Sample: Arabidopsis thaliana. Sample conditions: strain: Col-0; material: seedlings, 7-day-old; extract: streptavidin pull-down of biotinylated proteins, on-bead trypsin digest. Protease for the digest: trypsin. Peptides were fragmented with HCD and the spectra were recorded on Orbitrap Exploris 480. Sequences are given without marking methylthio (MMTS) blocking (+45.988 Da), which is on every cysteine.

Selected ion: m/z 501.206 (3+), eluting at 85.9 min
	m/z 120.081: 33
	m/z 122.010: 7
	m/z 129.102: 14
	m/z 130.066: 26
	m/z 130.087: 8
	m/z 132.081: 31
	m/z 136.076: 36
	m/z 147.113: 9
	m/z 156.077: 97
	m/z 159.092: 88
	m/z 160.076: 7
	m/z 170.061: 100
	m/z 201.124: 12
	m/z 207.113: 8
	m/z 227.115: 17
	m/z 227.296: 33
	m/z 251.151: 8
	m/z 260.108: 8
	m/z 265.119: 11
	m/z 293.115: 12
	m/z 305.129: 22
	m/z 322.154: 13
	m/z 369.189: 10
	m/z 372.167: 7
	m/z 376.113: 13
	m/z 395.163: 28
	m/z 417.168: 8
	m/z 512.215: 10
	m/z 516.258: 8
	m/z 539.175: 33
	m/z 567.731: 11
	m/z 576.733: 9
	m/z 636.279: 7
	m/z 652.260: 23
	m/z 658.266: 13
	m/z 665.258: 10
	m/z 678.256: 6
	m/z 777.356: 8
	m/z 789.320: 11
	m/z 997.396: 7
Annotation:
120.08	immonium F
136.08	immonium Y
156.08	y1
159.09	immonium W
227.12	y2
251.15	internal HI
265.12	internal YE-CO
293.12	internal YE
322.15	a2
372.17	internal SFH
376.11	y3
395.16	y6²⁺
512.22	y8²⁺
539.18	y4
567.73	y9-H2O²⁺
576.73	y9²⁺
652.26	y5
658.27	y10²⁺
789.32	y6
Proposed peptide: WYESFHIYCAH
Probability: 99%
Mods: only the fixed ones | Theoretical neutral mass: 1500.5955 Da | Matched intensity: 58% | Cleavages seen: 9 of 10 | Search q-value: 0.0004 | Specificity: one end was not made by the enzyme | Stretches of unproven order: S4-F5